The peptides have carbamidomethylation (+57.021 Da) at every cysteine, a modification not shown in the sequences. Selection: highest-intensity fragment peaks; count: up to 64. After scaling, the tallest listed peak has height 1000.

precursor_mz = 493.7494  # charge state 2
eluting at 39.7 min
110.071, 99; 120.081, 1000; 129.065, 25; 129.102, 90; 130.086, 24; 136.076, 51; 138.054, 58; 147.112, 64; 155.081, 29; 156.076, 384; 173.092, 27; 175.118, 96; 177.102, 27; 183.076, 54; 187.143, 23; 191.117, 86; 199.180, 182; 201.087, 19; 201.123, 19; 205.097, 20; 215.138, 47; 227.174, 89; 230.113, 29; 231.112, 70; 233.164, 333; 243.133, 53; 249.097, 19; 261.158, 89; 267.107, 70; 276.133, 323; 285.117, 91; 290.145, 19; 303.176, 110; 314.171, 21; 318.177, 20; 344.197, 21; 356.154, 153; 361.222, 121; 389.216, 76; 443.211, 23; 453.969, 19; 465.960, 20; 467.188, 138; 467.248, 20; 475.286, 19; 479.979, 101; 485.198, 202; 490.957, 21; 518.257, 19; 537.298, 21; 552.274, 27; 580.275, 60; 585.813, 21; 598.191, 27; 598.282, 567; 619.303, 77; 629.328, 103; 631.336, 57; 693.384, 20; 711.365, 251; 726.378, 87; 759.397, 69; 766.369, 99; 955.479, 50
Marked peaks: 110.071 -> Imm-H, 120.081 -> Imm-F, 129.065 -> b2, 156.076 -> y1, 173.092 -> internal EA-28, 177.102 -> internal GF-28, 183.076 -> internal EA-18, 199.180 -> internal II-28, 201.087 -> internal EA, 205.097 -> internal GF, 215.138 -> internal IE-28, 227.174 -> internal II, 233.164 -> internal FI-28, 243.133 -> internal IE, 261.158 -> internal FI, 267.107 -> y2-18, 276.133 -> b3, 285.117 -> y2, 314.171 -> internal IEA, 356.154 -> y3, 361.222 -> a4, 389.216 -> b4, 443.211 -> internal IEAE, 467.188 -> y4-18, 485.198 -> y4, 580.275 -> y5-18, 598.282 -> y5, 631.336 -> b6, 711.365 -> y6
Top hit: AGFIIEAEH, 0.99
Precursor mass error: -2.7 ppm
Backbone bonds with an ion: 7 of 8
Residues whose order the peaks leave open: A1-G2

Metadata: Organism(s): Homo sapiens. Acquired with HCD fragmentation.